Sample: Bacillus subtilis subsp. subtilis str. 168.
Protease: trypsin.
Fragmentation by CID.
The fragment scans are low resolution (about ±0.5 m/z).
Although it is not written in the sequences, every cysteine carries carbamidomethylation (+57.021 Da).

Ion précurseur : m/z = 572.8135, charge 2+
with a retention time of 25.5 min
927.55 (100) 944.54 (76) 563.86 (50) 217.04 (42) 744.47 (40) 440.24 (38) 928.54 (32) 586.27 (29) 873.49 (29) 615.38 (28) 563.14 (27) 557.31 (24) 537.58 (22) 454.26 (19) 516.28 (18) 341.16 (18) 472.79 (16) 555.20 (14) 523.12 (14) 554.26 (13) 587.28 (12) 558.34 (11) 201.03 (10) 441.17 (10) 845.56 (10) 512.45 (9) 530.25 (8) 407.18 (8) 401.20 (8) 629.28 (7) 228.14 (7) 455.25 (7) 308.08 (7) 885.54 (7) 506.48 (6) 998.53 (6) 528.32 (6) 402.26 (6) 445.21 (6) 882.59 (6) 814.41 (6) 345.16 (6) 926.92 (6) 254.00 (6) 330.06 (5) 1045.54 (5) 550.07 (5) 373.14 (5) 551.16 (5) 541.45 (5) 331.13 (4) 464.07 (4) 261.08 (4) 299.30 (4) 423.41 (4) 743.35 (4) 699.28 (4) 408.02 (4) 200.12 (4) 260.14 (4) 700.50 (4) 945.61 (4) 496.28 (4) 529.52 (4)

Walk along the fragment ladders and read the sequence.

The precursor at m/z 572.8135 with charge 2+ has a neutral mass of 1143.612 Da.

y ions in order from the C-terminus, measured from water plus a proton (19.018):
y2 260.14: +241.12 = possibly K/Q + L/I
y4 402.26: +142.12 = a gap consistent with A + A
y5 516.28: +114.02 = N
y6 615.38: +99.10 = V
y7 744.47: +129.09 = E
y8 873.49: +129.02 = E
y9 944.54: +71.05 = A
y10 1045.54: +101.00 = T
End of the y ladder to MH+: 99.08 = V

b ladder from the N-terminus, baseline proton = 1.007:
b2 201.03: +200.02 = possibly A + E, or L/I + S, or T + V
b4 401.20: +200.17 = possibly A + E, or L/I + S, or T + V
b5 530.25: +129.05 = E
b6 629.28: +99.03 = V
b7 743.35: +114.07 = N
b8 814.41: +71.06 = A
b9 885.54: +71.13 = A
b10 998.53: +112.99 = L/I
(MH+ - H2O) less the final b ion: 128.08 = K/Q

The peptide comes out as VTAEEVNAALK, calculated mass 1143.614 Da. Telling L from I or K from Q takes more than these masses.

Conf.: firm
Matched peaks:
mz,ion
260.14,y2
402.26,y4
516.28,y5
615.38,y6
744.47,y7
873.49,y8
944.54,y9
472.79,y9^2
1045.54,y10
201.03,b2
401.20,b4
530.25,b5
629.28,b6
743.35,b7
814.41,b8
885.54,b9
998.53,b10
563.86,precursor-H2O^2
945.61,y9 isotope